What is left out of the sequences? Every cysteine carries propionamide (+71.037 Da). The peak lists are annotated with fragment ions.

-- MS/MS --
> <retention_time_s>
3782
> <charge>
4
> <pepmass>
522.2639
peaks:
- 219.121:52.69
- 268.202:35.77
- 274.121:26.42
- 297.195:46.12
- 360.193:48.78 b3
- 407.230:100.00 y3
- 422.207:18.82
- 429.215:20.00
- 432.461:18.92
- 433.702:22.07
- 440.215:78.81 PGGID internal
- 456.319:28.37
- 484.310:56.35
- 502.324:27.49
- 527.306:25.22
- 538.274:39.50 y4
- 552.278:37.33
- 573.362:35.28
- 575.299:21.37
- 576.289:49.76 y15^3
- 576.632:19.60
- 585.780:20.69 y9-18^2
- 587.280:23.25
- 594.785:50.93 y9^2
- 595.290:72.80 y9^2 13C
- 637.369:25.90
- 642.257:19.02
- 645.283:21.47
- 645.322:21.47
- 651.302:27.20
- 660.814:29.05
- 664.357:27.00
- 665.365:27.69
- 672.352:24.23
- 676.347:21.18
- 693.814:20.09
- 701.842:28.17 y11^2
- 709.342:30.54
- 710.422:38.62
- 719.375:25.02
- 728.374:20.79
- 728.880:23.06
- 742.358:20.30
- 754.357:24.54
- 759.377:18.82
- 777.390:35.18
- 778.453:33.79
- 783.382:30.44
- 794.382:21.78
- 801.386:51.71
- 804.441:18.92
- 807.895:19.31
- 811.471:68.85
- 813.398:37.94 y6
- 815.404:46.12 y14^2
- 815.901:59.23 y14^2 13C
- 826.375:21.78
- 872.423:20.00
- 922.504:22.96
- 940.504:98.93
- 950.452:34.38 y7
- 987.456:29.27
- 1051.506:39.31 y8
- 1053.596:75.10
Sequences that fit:
- M[Oxidation]VIPGGIDVHTHFQMPYK [secure, 99%]
Calculated monoisotopic mass: 2085.0176 Da | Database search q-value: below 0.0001 | Protein match: Dihydropyrimidinase-related protein 3 (DPYSL3, Q14195) | Location: 64-81 | Precursor neutral mass: 2085.026 Da | Residues whose order the peaks leave open: M1-I3, G5-I7, D8-V9, F13-Q14, P16-K18

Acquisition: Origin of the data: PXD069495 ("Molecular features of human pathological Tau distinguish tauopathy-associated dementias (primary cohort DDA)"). The sample is from Homo sapiens. Peptides were produced with trypsin as the protease. Instrument = timsTOF Pro.